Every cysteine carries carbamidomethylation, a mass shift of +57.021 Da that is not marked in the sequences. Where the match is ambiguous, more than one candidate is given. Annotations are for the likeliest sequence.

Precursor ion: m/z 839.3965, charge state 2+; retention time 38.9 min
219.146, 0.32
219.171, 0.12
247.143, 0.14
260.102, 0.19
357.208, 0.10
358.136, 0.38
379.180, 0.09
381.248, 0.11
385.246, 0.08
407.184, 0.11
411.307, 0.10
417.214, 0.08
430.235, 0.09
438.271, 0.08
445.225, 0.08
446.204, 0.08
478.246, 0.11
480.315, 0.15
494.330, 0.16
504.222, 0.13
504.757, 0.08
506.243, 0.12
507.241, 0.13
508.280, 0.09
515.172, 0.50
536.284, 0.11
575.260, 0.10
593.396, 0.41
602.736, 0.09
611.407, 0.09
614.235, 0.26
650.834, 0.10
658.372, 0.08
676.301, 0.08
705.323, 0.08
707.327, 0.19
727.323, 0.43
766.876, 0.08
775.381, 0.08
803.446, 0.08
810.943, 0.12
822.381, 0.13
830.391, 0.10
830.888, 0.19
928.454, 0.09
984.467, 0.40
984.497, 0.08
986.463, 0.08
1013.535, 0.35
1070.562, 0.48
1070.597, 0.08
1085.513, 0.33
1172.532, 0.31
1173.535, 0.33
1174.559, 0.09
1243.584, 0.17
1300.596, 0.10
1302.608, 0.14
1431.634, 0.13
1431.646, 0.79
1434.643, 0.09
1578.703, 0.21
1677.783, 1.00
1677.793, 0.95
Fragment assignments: 515.172 y4, 614.235 y5 +V, 727.323 y6 +L, 984.467 y9 +GSL, 1085.513 y10 +T, 1172.532 y11 +S, 1243.584 y12 +A, 1300.596 y13 +G, 1431.646 y14 +M, 1578.703 y15 +F, 247.143 b2 +VF, 506.243 b5 +MGA, 650.834 b13(2+), 707.327 y14-H2O(2+), 575.260 b6-H2O, 676.301 b7-H2O, 219.146 a2, 478.246 a5, 830.391 precursor-H2O(2+), 830.888 precursor-NH3(2+), 1677.783 precursor, 1173.535 y11+i
Assignment: VFMGASTGSLLVHDDE
Reliability: firm, 99%
Chemical formula: C72H112N18O26S
Monoisotopic mass: 1676.7716 Da
Precursor mass error: +4.1 ppm
Backbone bonds with an ion: 11 of 15
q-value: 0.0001
Protein: Dihydroorotase (CCNA_00392, A0A0H3C5S1)
Location: 150-165
Specificity: one end was not made by the enzyme
Order taken from the database: G8-L10, D14-E16

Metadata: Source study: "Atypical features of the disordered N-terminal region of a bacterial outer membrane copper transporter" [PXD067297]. Organism of origin: Caulobacter vibrioides NA1000. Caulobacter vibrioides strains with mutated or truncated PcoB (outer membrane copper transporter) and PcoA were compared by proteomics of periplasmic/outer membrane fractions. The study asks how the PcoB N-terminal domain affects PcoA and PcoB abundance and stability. Experimental condition: strain: NA1000; medium: PYE. The enzyme used for digestion was trypsin. Mass spectrometer used: timsTOF Pro.